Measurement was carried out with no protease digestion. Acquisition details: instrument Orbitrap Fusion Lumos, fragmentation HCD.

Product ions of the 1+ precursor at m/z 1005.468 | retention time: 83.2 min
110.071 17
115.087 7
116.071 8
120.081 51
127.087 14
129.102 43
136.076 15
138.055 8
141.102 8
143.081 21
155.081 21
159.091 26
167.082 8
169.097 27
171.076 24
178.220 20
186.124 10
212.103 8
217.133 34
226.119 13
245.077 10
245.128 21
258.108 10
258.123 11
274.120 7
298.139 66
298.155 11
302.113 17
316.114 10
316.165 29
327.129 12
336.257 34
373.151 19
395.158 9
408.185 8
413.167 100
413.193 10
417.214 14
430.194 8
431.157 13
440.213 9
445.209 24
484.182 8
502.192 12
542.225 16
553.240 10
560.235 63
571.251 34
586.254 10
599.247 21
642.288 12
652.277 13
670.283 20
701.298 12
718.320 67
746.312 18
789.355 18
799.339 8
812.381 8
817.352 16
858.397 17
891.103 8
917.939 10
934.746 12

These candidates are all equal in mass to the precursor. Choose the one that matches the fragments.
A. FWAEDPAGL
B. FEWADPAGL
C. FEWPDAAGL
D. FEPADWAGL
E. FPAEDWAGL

Result: E, FPAEDWAGL.

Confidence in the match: 99%
Fragment matches:
m/z 858.397: y8
m/z 245.128: b2
m/z 316.165: b3
m/z 445.209: b4
m/z 560.235: b5
m/z 746.312: b6
m/z 817.352: b7
m/z 542.225: b5-H2O
m/z 799.339: b7-H2O
m/z 217.133: a2
m/z 417.214: a4
m/z 718.320: a6
m/z 789.355: a7
m/z 298.139: int. PAE
m/z 316.114: int. AED
m/z 373.151: int. DWA
m/z 413.167: int. PAED
m/z 431.157: int. EDW
m/z 502.192: int. AEDW
m/z 599.247: int. PAEDW
m/z 670.283: int. PAEDWA
m/z 120.081: imm(F)
m/z 159.091: imm(W)